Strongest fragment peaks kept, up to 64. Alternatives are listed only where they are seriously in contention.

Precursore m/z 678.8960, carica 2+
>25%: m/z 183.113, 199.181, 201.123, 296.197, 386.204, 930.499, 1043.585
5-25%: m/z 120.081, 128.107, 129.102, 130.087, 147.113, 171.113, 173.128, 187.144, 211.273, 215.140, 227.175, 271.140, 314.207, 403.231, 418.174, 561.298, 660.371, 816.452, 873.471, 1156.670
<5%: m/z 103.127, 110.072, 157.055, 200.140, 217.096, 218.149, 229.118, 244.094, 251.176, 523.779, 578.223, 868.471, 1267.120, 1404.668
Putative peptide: VTIIGGGVVGTNAAK, probability 0.99
PTMs: none
Chemical formula: C59H105N17O19
Calculated mass: 1355.7773 Da
Matched intensity: 85%
Cleavages seen: 10 of 14
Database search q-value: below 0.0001
Protein: Alanine dehydrogenase (ald, Q08352)
Location: 169-183
Measured neutral mass: 1355.777 Da
Order not fixed by the main ion series: V1-T2, G7-V8, G10-T11, N12-A13
Interpreted peaks: y1-H2O 129.102, y1-NH3 130.087, y1 147.113, internal-IG 171.113, a2 173.128, b2-H2O 183.113, internal-TI-CO 187.144, internal-II-CO 199.181, y2-H2O 200.140, b2 201.123, internal-TI 215.140, y2 218.149, internal-II 227.175, internal-GGGV 271.140, b3-H2O 296.197, b3 314.207, y4-NH3 386.204, y4 403.231, y6 561.298, y7 660.371, y9 816.452, y10 873.471, y11 930.499, y12 1043.585, y13 1156.670

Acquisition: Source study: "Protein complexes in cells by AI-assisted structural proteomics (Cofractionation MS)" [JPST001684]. Sample species: Bacillus subtilis subsp. subtilis str. 168. Experimental condition: strain: 168. Cleaved with trypsin. MS instrument: Q Exactive.